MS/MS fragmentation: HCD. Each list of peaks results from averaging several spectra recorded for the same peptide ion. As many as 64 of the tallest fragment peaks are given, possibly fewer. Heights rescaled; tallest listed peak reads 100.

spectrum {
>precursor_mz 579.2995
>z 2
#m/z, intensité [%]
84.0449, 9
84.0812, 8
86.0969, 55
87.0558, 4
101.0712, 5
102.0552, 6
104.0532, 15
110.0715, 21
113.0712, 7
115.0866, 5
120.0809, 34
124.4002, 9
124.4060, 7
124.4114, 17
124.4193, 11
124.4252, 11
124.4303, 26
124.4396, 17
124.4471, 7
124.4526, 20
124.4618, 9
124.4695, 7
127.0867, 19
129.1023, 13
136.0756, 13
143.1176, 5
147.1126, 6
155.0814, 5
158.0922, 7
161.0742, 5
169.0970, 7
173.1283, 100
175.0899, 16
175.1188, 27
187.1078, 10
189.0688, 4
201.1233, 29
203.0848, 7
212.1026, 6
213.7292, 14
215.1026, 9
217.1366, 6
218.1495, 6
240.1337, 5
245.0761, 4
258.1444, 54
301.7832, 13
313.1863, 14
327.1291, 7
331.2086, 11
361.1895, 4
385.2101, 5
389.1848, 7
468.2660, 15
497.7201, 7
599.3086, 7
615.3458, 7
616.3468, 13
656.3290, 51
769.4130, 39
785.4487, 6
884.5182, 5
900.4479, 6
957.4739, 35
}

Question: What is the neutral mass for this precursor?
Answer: 1156.584 Da, which is the difference m/z − 1.00728 multiplied by 2.

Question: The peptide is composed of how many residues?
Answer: A total of 11 residues.

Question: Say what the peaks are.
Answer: 86.0969: imm L/I | 104.0532: imm M | 110.0715: imm H | 158.0922: y1-NH3 | 161.0742: internal GM-CO | 173.1283: a2 | 175.1188: y1 | 189.0688: internal GM | 201.1233: b2 | 240.1337: b3-H2O | 258.1444: b3 | 331.2086: y3 | 361.1895: a4 | 385.2101: y7^2 | 389.1848: b4 | 468.2660: y4 | 599.3086: y5 | 656.3290: y6 | 769.4130: y7 | 900.4479: y8 | 957.4739: y9

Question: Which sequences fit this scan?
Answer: SLGMLGMHGVR
Confidence: 99%

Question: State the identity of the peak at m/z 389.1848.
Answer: The peak at m/z 389.1848 comes from b4, that is, the first 4 residues (SLGM), charge 1+.

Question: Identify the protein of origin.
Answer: Acetolactate synthase isozyme 1 large subunit (ilvB, P08142), residues 257 to 267.